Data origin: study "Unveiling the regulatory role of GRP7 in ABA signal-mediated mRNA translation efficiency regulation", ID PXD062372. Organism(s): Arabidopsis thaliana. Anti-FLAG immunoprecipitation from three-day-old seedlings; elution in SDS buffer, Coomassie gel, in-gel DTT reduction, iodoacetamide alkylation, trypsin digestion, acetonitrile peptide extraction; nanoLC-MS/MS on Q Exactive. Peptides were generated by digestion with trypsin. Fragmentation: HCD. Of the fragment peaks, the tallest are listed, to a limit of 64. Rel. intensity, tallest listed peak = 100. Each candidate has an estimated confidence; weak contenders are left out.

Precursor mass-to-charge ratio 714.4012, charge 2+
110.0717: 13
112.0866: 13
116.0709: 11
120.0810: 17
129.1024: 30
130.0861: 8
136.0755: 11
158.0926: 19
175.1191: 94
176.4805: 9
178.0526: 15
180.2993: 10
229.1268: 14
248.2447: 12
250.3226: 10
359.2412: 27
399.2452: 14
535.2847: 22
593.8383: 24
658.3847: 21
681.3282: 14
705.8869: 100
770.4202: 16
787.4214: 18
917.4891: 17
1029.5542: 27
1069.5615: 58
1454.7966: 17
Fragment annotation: 112.09 is imm R-NH3 | 158.09 is y1-NH3 | 175.12 is y1 | 229.13 is y2-NH3 | 359.24 is y3 | 399.25 is b3 | 535.28 is b9^2 | 658.38 is y6 | 705.89 is prec-NH3^2 | 770.42 is b6 | 787.42 is y7 | 1029.55 is y9 | 1069.56 is b9
Match: KNRLEEVAEIAR
Confidence: highly likely, 90%
Alternative assignments: none
Mods: none; Mass error: -1.0 ppm; Cleavages seen: 5 of 11; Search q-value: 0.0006; Protein: 11-beta-hydroxysteroid dehydrogenase 1A (HSD1, P0DKC5); Location: 81-92; Organism: Arabidopsis thaliana; Neutral mass: 1426.788 Da; Residues the ladder does not order: K1-R3, L4-E5, V7-E9, I10-A11